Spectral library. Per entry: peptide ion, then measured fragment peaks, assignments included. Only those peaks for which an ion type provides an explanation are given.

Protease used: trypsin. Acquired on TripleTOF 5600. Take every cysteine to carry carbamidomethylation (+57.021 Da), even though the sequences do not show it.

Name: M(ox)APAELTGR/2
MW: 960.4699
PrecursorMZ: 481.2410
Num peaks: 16
112.087 51 imm(R-NH3)
175.114 81 y1
191.084 183 a2
215.126 70 y4-NH3 2+
219.078 102 b2
232.137 50 y2
298.135 80 internal-PAE
333.188 101 y3
372.206 242 y7 2+
446.272 131 y4
452.215 50 b5-CH4SO
472.730 50 precursor-NH3 2+
575.310 183 y5
646.347 225 y6
743.403 999 y7
814.450 80 y8
Assignment confidence: 0.99

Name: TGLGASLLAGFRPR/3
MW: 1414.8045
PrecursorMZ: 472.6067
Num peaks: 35
120.080 112 imm(F)
131.079 105 a2
143.118 69 internal-GL-CO
159.077 95 b2
171.112 119 internal-GL
173.128 51 internal-SL-CO
201.125 60 internal-SL
216.099 138 internal-GAS
242.155 60 internal-LGA
254.150 86 b3-H2O
255.144 103 y2-NH3
272.166 137 b3
301.194 43 a4
311.171 120 b4-H2O
314.205 34 internal-SLL
329.183 51 b4
419.916 43 y12 3+
466.942 34 precursor-NH3 3+
508.800 208 y9 2+
615.337 181 y5-NH3
629.390 60 y12 2+
632.358 60 y5
657.900 60 y13 2+
686.368 250 y6-NH3
703.403 138 y6
799.449 175 y7-NH3
816.478 43 y7
912.524 51 y8-NH3
999.554 26 y9-NH3
1016.600 17 y9
1070.598 19 y10-NH3
1087.641 241 y10
1144.652 999 b12
1257.736 225 y12
1314.749 284 y13
Assignment confidence: 0.99